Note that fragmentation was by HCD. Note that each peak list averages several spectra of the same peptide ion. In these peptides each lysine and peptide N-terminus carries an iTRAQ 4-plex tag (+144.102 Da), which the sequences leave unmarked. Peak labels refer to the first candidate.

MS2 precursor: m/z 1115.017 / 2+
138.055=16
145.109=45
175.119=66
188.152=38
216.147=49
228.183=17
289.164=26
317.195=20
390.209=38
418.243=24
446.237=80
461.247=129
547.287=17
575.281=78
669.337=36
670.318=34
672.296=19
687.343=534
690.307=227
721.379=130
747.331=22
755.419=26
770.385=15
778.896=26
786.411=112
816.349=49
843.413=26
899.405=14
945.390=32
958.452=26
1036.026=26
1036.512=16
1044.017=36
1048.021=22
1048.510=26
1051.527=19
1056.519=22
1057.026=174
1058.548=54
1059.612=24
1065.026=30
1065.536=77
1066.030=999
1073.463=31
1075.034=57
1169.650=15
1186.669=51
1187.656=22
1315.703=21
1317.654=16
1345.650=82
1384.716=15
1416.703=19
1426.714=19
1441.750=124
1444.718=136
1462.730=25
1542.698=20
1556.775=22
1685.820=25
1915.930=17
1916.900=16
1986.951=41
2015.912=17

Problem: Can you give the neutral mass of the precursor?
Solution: That works out to 2228.019 Da: (m/z − 1.00728) × 2.

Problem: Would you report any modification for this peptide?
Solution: Yes. Present: phosphorylation on S7.

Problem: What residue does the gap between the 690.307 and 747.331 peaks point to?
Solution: Observed 57.024, residue mass 57.021, matched to glycine (G).

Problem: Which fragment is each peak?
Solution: 175.119 is y1+ +R; 289.164 is y2+ +N; 390.209 is y3+ +T; 461.247 is y4+ +A; 687.343 is y6+ +PE; 786.411 is y7+ +V; 1186.669 is y9+ +QK; 1315.703 is y10+ +E; 216.147 is b1+ +A; 317.195 is b2+ +T; 446.237 is b3+ +E; 575.281 is b4+ +E; 690.307 is b5+ +D; 747.331 is b6+ +G; 1542.698 is b11+; 669.337 is y6-H2O+; 670.318 is y6-NH3+; 1169.650 is y9-NH3+; 1441.750 is y12-H3PO4+; 721.379 is y12-H3PO4++; 1556.775 is y13-H3PO4+; 778.896 is y13-H3PO4++; 1685.820 is y14-H3PO4+; 843.413 is y14-H3PO4++; 1915.930 is y16-H3PO4+; 958.452 is y16-H3PO4++; 672.296 is b5-H2O+; 816.349 is b7-H3PO4+; 945.390 is b8-H3PO4+; 1073.463 is b9-H3PO4+; 1345.650 is b10-H3PO4+; 1444.718 is b11-H3PO4+; 188.152 is a1+; 418.243 is a3+; 547.287 is a4+; 1066.030 is precursor-H3PO4++; 145.109 is cleaved tag; 1187.656 is y9+ 13C

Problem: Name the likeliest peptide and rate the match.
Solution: ATEEDGS(ph)EQKVPEATNR
ID confidence: confident, 99%